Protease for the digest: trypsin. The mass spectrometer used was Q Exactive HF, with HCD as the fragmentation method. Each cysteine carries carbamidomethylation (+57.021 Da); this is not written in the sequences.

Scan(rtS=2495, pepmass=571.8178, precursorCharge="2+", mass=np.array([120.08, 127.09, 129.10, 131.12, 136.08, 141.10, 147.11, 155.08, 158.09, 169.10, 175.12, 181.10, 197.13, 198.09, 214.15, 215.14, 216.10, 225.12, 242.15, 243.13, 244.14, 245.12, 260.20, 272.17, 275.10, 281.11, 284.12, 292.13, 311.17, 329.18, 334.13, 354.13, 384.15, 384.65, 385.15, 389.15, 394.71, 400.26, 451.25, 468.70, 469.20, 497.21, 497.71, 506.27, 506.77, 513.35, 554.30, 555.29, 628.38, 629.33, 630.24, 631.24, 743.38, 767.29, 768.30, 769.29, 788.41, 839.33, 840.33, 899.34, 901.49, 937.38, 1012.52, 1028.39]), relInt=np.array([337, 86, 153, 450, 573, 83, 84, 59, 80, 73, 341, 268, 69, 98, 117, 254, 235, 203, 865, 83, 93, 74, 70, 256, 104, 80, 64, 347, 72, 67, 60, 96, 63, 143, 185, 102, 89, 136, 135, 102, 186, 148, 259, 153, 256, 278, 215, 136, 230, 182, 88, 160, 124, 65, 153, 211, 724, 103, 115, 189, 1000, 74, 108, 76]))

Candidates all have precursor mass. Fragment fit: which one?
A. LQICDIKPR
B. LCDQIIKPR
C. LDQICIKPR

Select A (LQICDIKPR). Ion matches (b and y): 10 for A, 6 for B and 5 for C.

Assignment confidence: confident, 99%
Labelled peaks: 158.09: y(1)-NH3, 175.12: y(1), 214.15: a(2), 225.12: b(2)-NH3, 242.15: b(2), 272.17: y(2), 389.15: internal-ICD, 394.71: y(6)++, 400.26: y(3), 451.25: y(7)++, 506.27: y(8)-H2O++, 506.77: y(8)-NH3++, 513.35: y(4), 628.38: y(5), 788.41: y(6), 901.49: y(7), 1012.52: y(8)-NH3